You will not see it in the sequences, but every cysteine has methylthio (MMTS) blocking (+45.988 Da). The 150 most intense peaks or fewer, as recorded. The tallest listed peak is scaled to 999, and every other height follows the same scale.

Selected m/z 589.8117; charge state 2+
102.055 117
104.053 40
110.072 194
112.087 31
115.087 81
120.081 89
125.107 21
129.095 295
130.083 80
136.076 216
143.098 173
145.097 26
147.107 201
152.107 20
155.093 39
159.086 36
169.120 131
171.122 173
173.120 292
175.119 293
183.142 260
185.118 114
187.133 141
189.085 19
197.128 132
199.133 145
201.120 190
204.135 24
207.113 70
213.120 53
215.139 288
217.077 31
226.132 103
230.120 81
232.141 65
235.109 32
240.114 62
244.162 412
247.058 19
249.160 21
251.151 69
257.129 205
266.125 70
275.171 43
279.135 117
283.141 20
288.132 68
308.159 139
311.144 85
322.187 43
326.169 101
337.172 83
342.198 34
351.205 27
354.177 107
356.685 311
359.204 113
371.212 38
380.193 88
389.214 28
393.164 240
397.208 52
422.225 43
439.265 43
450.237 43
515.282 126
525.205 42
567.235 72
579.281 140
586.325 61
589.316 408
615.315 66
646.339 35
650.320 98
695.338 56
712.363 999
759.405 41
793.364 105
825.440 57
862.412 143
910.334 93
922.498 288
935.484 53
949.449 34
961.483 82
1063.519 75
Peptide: AANPIPPEVDR
Confidence in the match: firm, 99%
Lower-ranked matches: none
Mods: none; Theoretical neutral mass: 1177.6091 Da; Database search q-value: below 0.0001; Precursor neutral mass: 1177.609 Da; Order taken from the database: A1-N3, P7-E8, V9-D10
Matched peaks:
102.055	imm. E
112.087	imm. R-NH3
115.087	a2
175.119	y1
283.141	int. ANP
308.159	y5 2+
326.169	int. PEV
354.177	b4
356.685	y6 2+
389.214	y3
450.237	b5-NH3
615.315	y5
695.338	y6-NH3
712.363	y6
825.440	y7
922.498	y8

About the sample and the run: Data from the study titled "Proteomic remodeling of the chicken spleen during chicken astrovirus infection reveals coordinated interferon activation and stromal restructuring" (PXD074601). Species sampled: Gallus gallus. Experimental condition: strain: specific-pathogen-free White Leghorn; material: spleen; time: 4 days post-infection. Cleaved with trypsin. Which instrument? Q Exactive.